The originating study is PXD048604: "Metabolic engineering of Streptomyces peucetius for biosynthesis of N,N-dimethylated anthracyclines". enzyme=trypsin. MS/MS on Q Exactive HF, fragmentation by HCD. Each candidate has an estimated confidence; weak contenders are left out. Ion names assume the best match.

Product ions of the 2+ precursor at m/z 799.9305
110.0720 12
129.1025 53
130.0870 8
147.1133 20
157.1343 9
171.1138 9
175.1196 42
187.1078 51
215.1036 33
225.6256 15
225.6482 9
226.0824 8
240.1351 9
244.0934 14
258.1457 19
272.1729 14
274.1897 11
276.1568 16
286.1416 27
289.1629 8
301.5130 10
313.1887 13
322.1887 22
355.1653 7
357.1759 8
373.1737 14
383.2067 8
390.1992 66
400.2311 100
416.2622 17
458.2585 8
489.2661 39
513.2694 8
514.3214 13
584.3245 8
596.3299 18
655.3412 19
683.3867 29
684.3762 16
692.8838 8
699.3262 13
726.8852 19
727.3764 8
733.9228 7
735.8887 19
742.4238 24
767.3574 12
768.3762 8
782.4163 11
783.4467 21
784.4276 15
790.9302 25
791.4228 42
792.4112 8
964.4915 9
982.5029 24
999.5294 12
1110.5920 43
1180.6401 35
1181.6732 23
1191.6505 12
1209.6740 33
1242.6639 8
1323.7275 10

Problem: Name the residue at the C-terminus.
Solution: Lysine, K.

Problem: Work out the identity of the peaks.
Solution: 147.1133 -> y1+ +K, 276.1568 -> y2+ +E, 390.1992 -> y3+ +N, 489.2661 -> y4+ +V, 1242.6639 -> y11+, 692.8838 -> y13++ +AA, 742.4238 -> y14++ +V, 215.1036 -> b2+ +DV, 286.1416 -> b3+ +A, 357.1759 -> b4+ +A, 683.3867 -> b7+ +GRL, 982.5029 -> b10+ +DPS, 1110.5920 -> b11+ +K, 1209.6740 -> b12+ +V, 1323.7275 -> b13+ +N, 726.8852 -> b14++ +E, 129.1025 -> y1-H2O+, 130.0870 -> y1-NH3+, 373.1737 -> y3-NH3+, 783.4467 -> y7-H2O+, 784.4276 -> y7-NH3+, 584.3245 -> y10-H2O++, 684.3762 -> y13-NH3++, 964.4915 -> b10-H2O+, 1191.6505 -> b12-H2O+, 596.3299 -> b12-H2O++, 187.1078 -> a2+, 258.1457 -> a3+, 1181.6732 -> a12+, 790.9302 -> parent-H2O++, 791.4228 -> parent-NH3++, 171.1138 -> int(VA), 226.0824 -> int(NE-H2O), 244.0934 -> int(NE), 313.1887 -> int(PSK), 655.3412 -> int(PSKVNE)

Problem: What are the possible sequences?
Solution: DVAAGRLDPSKVNEK
Reliability: almost certain, 99%

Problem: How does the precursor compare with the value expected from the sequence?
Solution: From the calculated m/z, 799.9285, an error of +2.5 ppm follows.

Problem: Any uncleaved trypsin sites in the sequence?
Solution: 2 in total, after R6 and K11.

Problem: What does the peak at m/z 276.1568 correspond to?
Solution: It is y2+ at m/z 276.1568: the last 2 residues (EK), charge 1+.

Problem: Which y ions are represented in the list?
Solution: y1, y2, y3, y4, y11, y13 and y14.